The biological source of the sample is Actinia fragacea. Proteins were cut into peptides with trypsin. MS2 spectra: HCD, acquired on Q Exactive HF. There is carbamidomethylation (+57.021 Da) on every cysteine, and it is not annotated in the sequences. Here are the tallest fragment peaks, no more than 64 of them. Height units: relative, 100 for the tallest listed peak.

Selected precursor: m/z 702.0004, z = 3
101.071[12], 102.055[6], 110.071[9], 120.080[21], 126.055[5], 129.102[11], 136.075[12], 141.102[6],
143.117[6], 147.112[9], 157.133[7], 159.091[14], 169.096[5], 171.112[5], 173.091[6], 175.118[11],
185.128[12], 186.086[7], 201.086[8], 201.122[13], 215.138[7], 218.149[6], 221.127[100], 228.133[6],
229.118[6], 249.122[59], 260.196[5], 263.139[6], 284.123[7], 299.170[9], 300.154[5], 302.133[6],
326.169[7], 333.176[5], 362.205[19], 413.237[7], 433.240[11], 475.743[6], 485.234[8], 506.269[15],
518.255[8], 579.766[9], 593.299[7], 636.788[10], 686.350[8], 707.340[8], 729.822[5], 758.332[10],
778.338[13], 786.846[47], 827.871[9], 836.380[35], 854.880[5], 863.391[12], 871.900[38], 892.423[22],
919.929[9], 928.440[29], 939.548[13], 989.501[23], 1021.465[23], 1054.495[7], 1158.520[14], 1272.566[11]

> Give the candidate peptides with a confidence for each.
TFIAVGGWNHENANSPFSR 99%

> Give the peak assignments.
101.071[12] none, 102.055[6] immonium E, 110.071[9] immonium H, 120.080[21] immonium F, 126.055[5] none, 129.102[11] none, 136.075[12] none, 141.102[6] none,
143.117[6] internal-AV-CO, 147.112[9] none, 157.133[7] internal-IA-CO, 159.091[14] immonium W, 169.096[5] none, 171.112[5] internal-AV, 173.091[6] none, 175.118[11] y1,
185.128[12] internal-IA, 186.086[7] internal-NA, 201.086[8] none, 201.122[13] none, 215.138[7] none, 218.149[6] none, 221.127[100] a2, 228.133[6] internal-AVG,
229.118[6] none, 249.122[59] b2, 260.196[5] none, 263.139[6] none, 284.123[7] none, 299.170[9] none, 300.154[5] none, 302.133[6] none,
326.169[7] none, 333.176[5] none, 362.205[19] b3, 413.237[7] none, 433.240[11] b4, 475.743[6] none, 485.234[8] none, 506.269[15] y4,
518.255[8] none, 579.766[9] y10²⁺, 593.299[7] y5, 636.788[10] y11²⁺, 686.350[8] none, 707.340[8] y6, 729.822[5] y12²⁺, 758.332[10] y13²⁺,
778.338[13] y14-NH3²⁺, 786.846[47] y14²⁺, 827.871[9] y15-NH3²⁺, 836.380[35] y15²⁺, 854.880[5] none, 863.391[12] y16-NH3²⁺, 871.900[38] y16²⁺, 892.423[22] y8,
919.929[9] y17-NH3²⁺, 928.440[29] y17²⁺, 939.548[13] none, 989.501[23] none, 1021.465[23] y9, 1054.495[7] none, 1158.520[14] y10, 1272.566[11] y11

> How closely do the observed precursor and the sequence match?
The error is -6.1 ppm relative to the theoretical m/z of 702.0047.

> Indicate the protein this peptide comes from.
Chitinase-3-like protein 1 (LOC116288313, A0A6P8H3L0, Actinia tenebrosa), residues 90 to 108.

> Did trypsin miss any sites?
Missed cleavages: none.

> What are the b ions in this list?
b2, b3 and b4.